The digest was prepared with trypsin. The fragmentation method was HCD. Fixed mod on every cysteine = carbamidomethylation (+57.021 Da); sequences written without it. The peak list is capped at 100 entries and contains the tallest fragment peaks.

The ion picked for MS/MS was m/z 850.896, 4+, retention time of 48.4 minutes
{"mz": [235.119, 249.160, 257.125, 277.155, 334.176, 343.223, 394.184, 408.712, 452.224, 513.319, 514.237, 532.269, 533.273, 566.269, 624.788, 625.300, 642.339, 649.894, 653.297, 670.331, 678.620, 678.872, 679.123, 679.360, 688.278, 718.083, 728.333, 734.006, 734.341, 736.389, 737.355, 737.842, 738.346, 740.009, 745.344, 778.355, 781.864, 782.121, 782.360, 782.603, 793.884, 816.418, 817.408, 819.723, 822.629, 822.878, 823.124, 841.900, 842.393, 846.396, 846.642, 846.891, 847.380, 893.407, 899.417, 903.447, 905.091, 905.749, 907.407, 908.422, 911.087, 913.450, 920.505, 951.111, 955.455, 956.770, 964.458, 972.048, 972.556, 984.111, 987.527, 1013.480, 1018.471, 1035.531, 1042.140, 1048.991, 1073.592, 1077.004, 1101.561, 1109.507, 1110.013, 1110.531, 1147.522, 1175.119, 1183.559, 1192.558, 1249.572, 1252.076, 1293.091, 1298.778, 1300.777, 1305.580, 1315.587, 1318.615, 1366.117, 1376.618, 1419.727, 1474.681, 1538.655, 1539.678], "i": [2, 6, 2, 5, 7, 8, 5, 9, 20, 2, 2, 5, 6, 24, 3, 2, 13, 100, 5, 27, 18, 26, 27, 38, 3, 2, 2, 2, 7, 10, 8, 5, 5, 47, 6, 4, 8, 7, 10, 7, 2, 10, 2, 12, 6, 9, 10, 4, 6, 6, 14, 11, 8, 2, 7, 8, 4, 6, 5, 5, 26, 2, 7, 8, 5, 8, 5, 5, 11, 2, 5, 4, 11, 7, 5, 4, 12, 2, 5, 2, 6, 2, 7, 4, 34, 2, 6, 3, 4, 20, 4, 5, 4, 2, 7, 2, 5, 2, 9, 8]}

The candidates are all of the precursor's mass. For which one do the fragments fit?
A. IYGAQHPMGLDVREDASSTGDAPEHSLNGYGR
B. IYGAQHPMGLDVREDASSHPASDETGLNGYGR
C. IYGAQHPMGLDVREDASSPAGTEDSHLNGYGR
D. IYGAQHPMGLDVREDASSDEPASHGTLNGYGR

Candidate C.

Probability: 99%
Fragment ions:
m/z 235.119: internal-HP
m/z 249.160: a2
m/z 257.125: internal-GAQ
m/z 277.155: b2
m/z 334.176: b3
m/z 394.184: internal-GAQH
m/z 408.712: y7++
m/z 452.224: y4
m/z 514.237: internal-PMGLD
m/z 533.273: b5
m/z 566.269: y5
m/z 624.788: y11++
m/z 642.339: a6
m/z 653.297: y12++
m/z 670.331: b6
m/z 679.360: y6
m/z 728.333: y14-H2O++
m/z 740.009: y21+++
m/z 778.355: y22+++
m/z 781.864: y30++++
m/z 782.121: y30++++ iso1
m/z 816.418: y7
m/z 822.629: y31++++
m/z 822.878: y31++++ iso1
m/z 823.124: y31++++ iso2
m/z 841.900: b15++
m/z 846.396: parent-H2O++++
m/z 846.642: parent-NH3++++
m/z 846.891: parent-NH3++++ iso1
m/z 903.447: y8
m/z 911.087: y26+++
m/z 955.455: b9
m/z 956.770: y27+++
m/z 964.458: b18++
m/z 1018.471: y9
m/z 1042.140: y30+++
m/z 1077.004: b21++
m/z 1109.507: y21++
m/z 1147.522: y10
m/z 1183.559: b11
m/z 1249.572: b24++
m/z 1252.076: y24++
m/z 1293.091: b25++
m/z 1305.580: y12
m/z 1366.117: y26++
m/z 1376.618: y13